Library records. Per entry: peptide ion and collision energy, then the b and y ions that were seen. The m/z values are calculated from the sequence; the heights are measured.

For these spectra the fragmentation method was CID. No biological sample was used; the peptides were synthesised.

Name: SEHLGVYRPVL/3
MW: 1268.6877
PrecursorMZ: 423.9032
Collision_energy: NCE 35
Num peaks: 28
132.102 35 y1
217.082 2 b2
231.170 3 y2
234.116 1 b4++
262.627 3 b5++
312.161 34 b6++
324.197 52 y5++
328.223 26 y3
354.141 6 b3
373.732 15 y6++
393.693 14 b7++
402.242 3 y7++
458.784 4 y8++
467.225 8 b4
471.743 63 b8++
484.324 34 y4
520.270 20 b9++
524.246 20 b5
527.314 12 y9++
591.835 12 y10++
623.315 44 b6
647.388 100 y5
746.456 4 y6
786.378 2 b7
803.477 4 y7
916.561 3 y8
942.479 1 b8
1053.620 1 y9

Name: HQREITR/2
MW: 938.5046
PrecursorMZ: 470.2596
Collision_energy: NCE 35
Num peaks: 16
175.119 100 y1
266.125 28 b2
276.138 26 b4++
276.167 26 y2
332.680 11 b5++
337.701 20 y5++
383.204 26 b6++
389.251 100 y3
401.730 62 y6++
422.226 48 b3
518.293 59 y4
551.268 72 b4
664.353 30 b5
674.394 19 y5
765.400 36 b6
802.453 5 y6

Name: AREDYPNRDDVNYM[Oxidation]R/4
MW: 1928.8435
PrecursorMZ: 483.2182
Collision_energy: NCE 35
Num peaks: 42
175.119 3 y1
228.146 1 b2
236.611 1 b4++
243.112 6 y3++
300.134 32 y4++
318.143 20 b5++
322.154 13 y2
349.668 6 y5++
357.188 1 b3
362.166 1 y8+++
366.669 7 b6++
373.172 1 b9+++
400.181 1 y9+++
407.182 1 y6++
411.515 18 b10+++
423.691 2 b7++
432.531 43 y10+++
444.537 26 b11+++
472.215 14 b4
482.552 1 b12+++
485.218 1 y3
486.886 1 y11+++
501.741 2 b8++
525.228 1 y12+++
536.906 7 b13+++
542.746 2 y8++
559.255 2 b9++
568.242 1 y13+++
599.261 61 y4
616.768 100 b10++
620.276 1 y14+++
635.278 28 b5
648.294 47 y10++
666.302 57 b11++
698.329 1 y5
723.324 17 b12++
729.825 1 y11++
804.856 1 b13++
813.356 1 y6
928.383 1 y7
929.910 1 y14++
1198.527 1 y9

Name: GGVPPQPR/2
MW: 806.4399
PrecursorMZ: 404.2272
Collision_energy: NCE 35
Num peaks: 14
175.119 1 y1
214.119 7 b3
249.145 1 y4++
272.172 3 y2
297.672 100 y5++
311.171 2 b4
347.206 2 y6++
375.716 1 y7++
400.230 1 y3
497.283 2 y4
536.283 3 b6
594.336 21 y5
633.336 1 b7
693.404 1 y6

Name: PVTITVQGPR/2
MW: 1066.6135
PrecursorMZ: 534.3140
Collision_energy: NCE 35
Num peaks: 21
175.119 2 y1
197.128 16 b2
272.172 4 y2
298.176 14 b3
329.188 20 y6++
329.193 20 y3
385.730 1 y7++
411.260 8 b4
436.253 2 y8++
457.252 17 y4
485.788 1 y9++
512.308 10 b5
556.320 18 y5
611.376 5 b6
657.368 43 y6
739.435 11 b7
770.452 22 y7
796.456 2 b8
871.500 100 y8
893.509 1 b9
970.568 3 y9

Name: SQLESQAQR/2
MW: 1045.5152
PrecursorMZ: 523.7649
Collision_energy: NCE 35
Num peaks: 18
175.119 26 y1
216.098 45 b2
295.156 3 y5++
303.178 11 y2
329.182 26 b3
374.215 28 y3
416.220 12 y7++
458.225 68 b4
480.249 11 y8++
502.273 74 y4
545.257 7 b5
589.305 67 y5
673.315 11 b6
718.348 54 y6
744.352 12 b7
831.432 100 y7
872.411 22 b8
959.490 1 y8

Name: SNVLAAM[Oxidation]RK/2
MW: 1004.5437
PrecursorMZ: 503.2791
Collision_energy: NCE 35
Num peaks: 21
147.113 6 y1
202.082 84 b2
261.147 2 y4++
296.665 3 y5++
301.151 88 b3
303.214 3 y2
353.207 23 y6++
402.742 54 y7++
414.235 17 b4
430.226 3 b8++
450.249 24 y3
459.763 8 y8++
485.272 28 b5
521.286 52 y4
556.309 3 b6
592.324 100 y5
703.344 1 b7
705.408 87 y6
804.476 13 y7
859.445 16 b8
918.519 1 y8

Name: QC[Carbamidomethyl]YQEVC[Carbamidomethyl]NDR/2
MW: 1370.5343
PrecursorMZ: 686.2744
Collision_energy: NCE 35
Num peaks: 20
289.096 7 b2
290.146 5 y2
396.669 1 y6++
404.189 19 y3
452.160 9 b3
460.698 3 y7++
542.230 8 y8++
564.219 100 y4
580.218 3 b4
622.245 6 y9++
663.288 43 y5
709.261 3 b5
792.331 46 y6
808.329 7 b6
920.389 16 y7
968.360 3 b7
1082.403 1 b8
1083.452 19 y8
1197.430 2 b9
1243.483 1 y9

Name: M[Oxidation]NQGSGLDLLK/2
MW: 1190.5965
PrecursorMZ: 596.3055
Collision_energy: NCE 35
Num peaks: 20
260.197 9 y2
262.086 23 b2
373.226 22 y7++
373.281 22 y3
390.144 34 b3
447.166 6 b4
465.766 5 y9++
488.308 24 y4
522.788 3 y10++
534.198 6 b5
601.392 1 y5
658.413 26 y6
704.303 3 b7
745.445 19 y7
802.467 100 y8
819.330 10 b8
930.525 26 y9
932.414 8 b9
1044.568 7 y10
1045.498 13 b10

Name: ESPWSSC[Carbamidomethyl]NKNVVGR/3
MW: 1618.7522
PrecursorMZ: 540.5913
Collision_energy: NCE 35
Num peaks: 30
166.108 1 y3++
175.119 2 y1
215.642 2 y4++
217.082 3 b2
232.140 11 y2
272.664 1 y5++
314.135 1 b3
331.209 100 y3
336.711 4 y6++
393.733 3 y7++
430.277 18 y4
473.748 17 y8++
500.214 2 b4
517.264 48 y9++
544.320 2 y5
560.780 81 y10++
587.246 12 b5
595.748 1 b10++
645.283 9 b11++
653.820 15 y11++
672.415 1 y6
674.278 1 b6
694.817 2 b12++
702.346 65 y12++
723.328 1 b13++
745.862 2 y13++
786.458 1 y7
834.309 1 b7
948.352 1 b8
1076.447 1 b9

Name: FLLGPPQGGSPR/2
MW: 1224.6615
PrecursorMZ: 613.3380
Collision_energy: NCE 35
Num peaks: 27
175.119 1 y1
261.160 27 b2
272.172 6 y2
301.156 1 y6++
349.683 4 y7++
359.204 3 y3
374.244 10 b3
398.209 87 y8++
416.225 3 y4
426.720 15 y9++
431.265 12 b4
473.247 9 y5
483.262 100 y10++
528.318 2 b5
539.804 6 y11++
601.305 2 y6
625.371 1 b6
698.358 13 y7
753.429 4 b7
795.411 66 y8
810.451 1 b8
852.432 84 y9
867.472 2 b9
954.504 6 b10
965.516 26 y10
1051.557 1 b11
1078.600 1 y11

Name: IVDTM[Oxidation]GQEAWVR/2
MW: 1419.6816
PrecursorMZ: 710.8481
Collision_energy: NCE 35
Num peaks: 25
213.160 8 b2
274.187 50 y2
328.187 11 b3
423.217 1 y7++
429.234 10 b4
460.267 89 y3
496.735 13 y8++
531.304 57 y4
547.258 22 y9++
576.270 20 b5
604.772 51 y10++
633.291 6 b6
654.306 24 y11++
660.346 52 y5
761.350 14 b7
788.405 14 y6
845.426 100 y7
890.392 17 b8
961.430 29 b9
992.462 34 y8
1093.510 25 y9
1147.509 29 b10
1208.536 68 y10
1246.577 14 b11
1307.605 1 y11

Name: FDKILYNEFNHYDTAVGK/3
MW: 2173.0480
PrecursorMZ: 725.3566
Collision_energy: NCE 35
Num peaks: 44
238.147 2 y5++
263.103 3 b2
295.661 1 y6++
303.203 9 y3
309.186 2 b5++
374.240 7 y4
377.193 4 y7++
391.198 10 b3
445.722 6 y8++
447.740 3 b7++
475.287 13 y5
502.743 5 y9++
504.282 34 b4
512.261 10 b8++
576.278 16 y10++
585.795 8 b9++
590.314 15 y6
617.366 16 b5
640.799 39 y11++
642.817 15 b10++
697.820 97 y12++
711.346 71 b11++
753.378 24 y7
779.352 67 y13++
780.429 26 b6
792.878 8 b12++
850.391 29 b13++
890.437 20 y8
892.436 100 y15++
894.472 11 b7
900.915 8 b14++
936.434 17 b15++
956.484 21 y16++
985.968 9 b16++
1004.480 9 y9
1013.997 10 y17++
1014.479 24 b17++
1023.515 22 b8
1151.548 4 y10
1170.583 2 b9
1280.591 1 y11
1284.626 3 b10
1394.634 1 y12
1557.697 1 y13

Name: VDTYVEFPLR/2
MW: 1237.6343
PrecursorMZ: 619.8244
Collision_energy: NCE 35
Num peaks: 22
175.119 1 y1
215.103 5 b2
288.203 1 y2
316.150 8 b3
331.187 1 y5++
380.721 2 y6++
385.256 45 y3
462.253 5 y7++
479.214 18 b4
512.777 28 y8++
532.324 64 y4
570.290 2 y9++
578.282 37 b5
661.367 100 y5
707.325 32 b6
760.435 72 y6
854.393 23 b7
923.499 21 y7
951.446 1 b8
1024.546 20 y8
1064.530 4 b9
1139.573 3 y9